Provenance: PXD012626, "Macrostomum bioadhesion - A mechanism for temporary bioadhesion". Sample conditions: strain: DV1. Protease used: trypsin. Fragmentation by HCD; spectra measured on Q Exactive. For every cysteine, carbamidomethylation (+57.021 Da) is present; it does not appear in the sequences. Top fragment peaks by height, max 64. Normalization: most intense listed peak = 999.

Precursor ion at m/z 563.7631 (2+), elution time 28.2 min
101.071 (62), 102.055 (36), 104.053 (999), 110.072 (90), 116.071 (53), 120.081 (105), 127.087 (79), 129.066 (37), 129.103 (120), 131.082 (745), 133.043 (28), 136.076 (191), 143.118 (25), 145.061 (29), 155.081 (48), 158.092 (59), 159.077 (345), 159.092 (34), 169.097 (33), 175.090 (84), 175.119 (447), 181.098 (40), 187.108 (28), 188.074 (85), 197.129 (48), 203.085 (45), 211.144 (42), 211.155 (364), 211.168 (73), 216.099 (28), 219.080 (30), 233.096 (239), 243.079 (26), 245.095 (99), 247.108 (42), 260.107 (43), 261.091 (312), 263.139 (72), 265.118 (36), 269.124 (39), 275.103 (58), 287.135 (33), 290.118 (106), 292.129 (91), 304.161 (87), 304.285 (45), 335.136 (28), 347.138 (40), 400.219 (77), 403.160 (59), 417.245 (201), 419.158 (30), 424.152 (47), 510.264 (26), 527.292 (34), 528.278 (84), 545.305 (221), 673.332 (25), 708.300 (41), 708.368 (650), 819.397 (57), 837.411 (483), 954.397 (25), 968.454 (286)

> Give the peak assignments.
175.119,y1
304.161,y2
417.245,y3
545.305,y4
708.368,y5
837.411,y6
968.454,y7
159.077,b2
290.118,b3
419.158,b4
158.092,y1-17
287.135,y2-17
400.219,y3-17
527.292,y4-18
528.278,y4-17
819.397,y6-18
131.082,a2
175.090,int. AM-28
203.085,int. AM
233.096,int. ME-28
243.079,int. ME-18
261.091,int. ME
292.129,int. YQ
424.152,int. MEY
101.071,Imm-Q
102.055,Imm-E
104.053,Imm-M
136.076,Imm-Y

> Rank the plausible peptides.
SAMEYQLER
Assignment confidence: firm

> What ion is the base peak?
m/z: 104.053 | Ion: Imm-M | Description: the immonium ion of methionine

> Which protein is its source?
Uncharacterized protein (BOX15_Mlig028719g1, A0A267GZH4), residues 30 to 38.

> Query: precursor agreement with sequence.
The error is -0.7 ppm relative to the theoretical m/z of 563.7635.

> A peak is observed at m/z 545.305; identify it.
The annotation at m/z 545.305 is y4, which stands for the last 4 residues (QLER), charge 1+.